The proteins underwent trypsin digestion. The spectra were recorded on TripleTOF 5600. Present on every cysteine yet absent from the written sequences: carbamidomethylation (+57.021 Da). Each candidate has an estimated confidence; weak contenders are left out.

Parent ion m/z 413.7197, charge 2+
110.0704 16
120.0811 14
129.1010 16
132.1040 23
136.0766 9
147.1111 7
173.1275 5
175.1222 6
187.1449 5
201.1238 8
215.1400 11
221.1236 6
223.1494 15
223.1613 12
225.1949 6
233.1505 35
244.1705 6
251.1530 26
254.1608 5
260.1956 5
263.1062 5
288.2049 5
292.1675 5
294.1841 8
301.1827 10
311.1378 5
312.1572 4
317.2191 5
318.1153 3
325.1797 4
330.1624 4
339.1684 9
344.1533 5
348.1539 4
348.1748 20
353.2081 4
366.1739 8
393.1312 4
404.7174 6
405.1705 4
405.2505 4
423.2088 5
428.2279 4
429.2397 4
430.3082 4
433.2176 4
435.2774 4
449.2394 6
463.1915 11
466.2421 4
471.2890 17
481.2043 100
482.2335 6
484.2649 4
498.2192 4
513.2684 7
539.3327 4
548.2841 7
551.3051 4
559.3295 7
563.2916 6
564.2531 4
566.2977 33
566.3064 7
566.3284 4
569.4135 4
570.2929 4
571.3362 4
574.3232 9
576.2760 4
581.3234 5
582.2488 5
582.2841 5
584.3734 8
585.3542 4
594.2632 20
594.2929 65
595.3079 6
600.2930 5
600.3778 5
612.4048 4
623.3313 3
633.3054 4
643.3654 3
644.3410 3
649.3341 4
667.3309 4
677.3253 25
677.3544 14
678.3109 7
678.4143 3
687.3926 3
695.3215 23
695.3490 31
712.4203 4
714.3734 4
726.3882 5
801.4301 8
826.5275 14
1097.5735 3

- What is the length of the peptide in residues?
  Length: 7 residues.

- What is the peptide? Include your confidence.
  HLDDITL
Confidence in the match: 0.95

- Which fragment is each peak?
  481.2043 [b4] | 594.2929 [b5] | 233.1505 [y2] | 566.2977 [a5] | 695.3490 [b6] | 251.1530 [b2] | 677.3253 [b6-H2O] | 132.1040 [y1] | 348.1748 [b6 2+] | 110.0704 [imm H] | 223.1613 [a2] | 215.1400 [y2-H2O] | 463.1915 [b4-H2O] | 339.1684 [b6-H2O 2+] | 366.1739 [b3] | 404.7174 [p-H2O 2+] | 576.2760 [b5-H2O]